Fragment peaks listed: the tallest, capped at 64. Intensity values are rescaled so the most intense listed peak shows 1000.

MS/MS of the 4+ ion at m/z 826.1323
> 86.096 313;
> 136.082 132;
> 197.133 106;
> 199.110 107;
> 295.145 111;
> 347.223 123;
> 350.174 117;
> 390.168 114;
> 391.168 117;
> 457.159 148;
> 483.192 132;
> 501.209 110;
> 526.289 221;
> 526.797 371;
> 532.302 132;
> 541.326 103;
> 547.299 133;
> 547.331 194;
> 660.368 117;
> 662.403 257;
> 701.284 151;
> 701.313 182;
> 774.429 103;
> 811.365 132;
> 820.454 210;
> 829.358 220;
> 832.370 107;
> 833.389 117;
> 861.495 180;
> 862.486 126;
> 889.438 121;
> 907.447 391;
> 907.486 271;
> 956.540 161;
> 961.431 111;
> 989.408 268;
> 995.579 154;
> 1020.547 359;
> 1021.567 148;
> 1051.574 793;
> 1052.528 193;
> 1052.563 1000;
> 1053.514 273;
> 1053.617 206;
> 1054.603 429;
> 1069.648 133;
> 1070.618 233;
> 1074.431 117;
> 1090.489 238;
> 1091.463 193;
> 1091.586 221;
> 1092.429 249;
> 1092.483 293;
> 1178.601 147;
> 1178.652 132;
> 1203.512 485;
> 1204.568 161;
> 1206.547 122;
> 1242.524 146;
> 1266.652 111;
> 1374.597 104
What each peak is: [(347.223, "y3+"), (547.299, "y5+"), (907.447, "y8+"), (1020.547, "y9+"), (1091.586, "y10+"), (1178.601, "y11+"), (501.209, "b4+"), (701.284, "b6+"), (829.358, "b7+"), (1203.512, "b10+"), (889.438, "y8-H2O+"), (483.192, "b4-H2O+"), (1242.524, "b11-H2O+"), (86.096, "L/I immonium")]
Assignment: EFSHAEQC[Carbamidomethyl]LTGLQEENYSSALSC[Carbamidomethyl]IAESLK [90%]
Modified residues: carbamidomethylation on C8 and carbamidomethylation on C23 | Molecular formula: C139H217N37O52S2 | Mass error: +2.6 ppm | Cleavages seen: 10 of 28 | From protein: Integrator complex subunit 7 (INTS7, Q9NVH2) | Protein positions: 567-595 | Species: Homo sapiens | Order not shown by the fragments: E1-H4, A5-E6, C8-T10, G11-S18, S22-I24, A25-E26, S27-K29

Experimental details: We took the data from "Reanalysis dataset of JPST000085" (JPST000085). The biological source of the sample is Homo sapiens. iPSC (585A1) protein digest analysed without prefractionation on a 2-m monolithic silica C18 capillary column, TripleTOF 5600; searched with ProteinPilot, X!Tandem and Comet against UniProt/Swiss-Prot human, 1% FDR. Sample details: strain: 585A1 induced pluripotent stem cell line; material: cells. Proteins were digested with trypsin. Instrument used: TripleTOF 5600.